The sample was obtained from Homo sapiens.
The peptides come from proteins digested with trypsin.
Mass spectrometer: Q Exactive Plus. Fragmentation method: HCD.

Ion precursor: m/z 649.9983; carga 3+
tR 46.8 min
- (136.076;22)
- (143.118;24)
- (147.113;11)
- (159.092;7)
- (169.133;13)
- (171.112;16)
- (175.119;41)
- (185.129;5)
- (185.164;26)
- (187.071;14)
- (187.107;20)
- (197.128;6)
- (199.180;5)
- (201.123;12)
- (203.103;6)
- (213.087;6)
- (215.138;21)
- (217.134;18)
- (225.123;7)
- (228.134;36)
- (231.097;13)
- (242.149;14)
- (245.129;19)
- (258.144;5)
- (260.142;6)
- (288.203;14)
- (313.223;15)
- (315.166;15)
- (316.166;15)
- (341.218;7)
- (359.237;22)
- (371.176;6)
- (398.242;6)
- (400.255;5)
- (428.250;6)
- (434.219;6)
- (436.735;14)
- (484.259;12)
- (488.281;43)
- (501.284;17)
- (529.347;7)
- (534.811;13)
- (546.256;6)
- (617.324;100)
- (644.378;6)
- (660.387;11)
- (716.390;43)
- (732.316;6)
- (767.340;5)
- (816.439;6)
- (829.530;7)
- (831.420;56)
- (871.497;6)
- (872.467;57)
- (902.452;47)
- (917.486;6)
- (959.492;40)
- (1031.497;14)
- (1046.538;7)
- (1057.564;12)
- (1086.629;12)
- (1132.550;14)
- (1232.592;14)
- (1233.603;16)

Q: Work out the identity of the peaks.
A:
* 617.32 = y5
* 831.42 = y7
* 902.45 = y8
* 488.28 = y4
* 716.39 = y6
* 175.12 = y1
* 359.24 = y3
* 245.13 = int(PF)
* 217.13 = int(PF-CO)
* 501.28 = b4
* 1233.60 = b11 13C
* 316.17 = int(PFA)
* 187.07 = int(AD)
* 1232.59 = b11
* 288.20 = y2
* 1132.55 = y10
* 1031.50 = y9
* 242.15 = int(LQ)
* 231.10 = int(TE)
* 484.26 = b4-NH3
* 1046.54 = b9
* 816.44 = b7
* 260.14 = b2
* 917.49 = b8
* 203.10 = int(TE-CO)
* 213.09 = int(TE-H2O)
* 546.26 = int(PFATE)
* 185.13 = int(AL)

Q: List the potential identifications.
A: MKLQPFATEADVEEALR
Conf.: 99%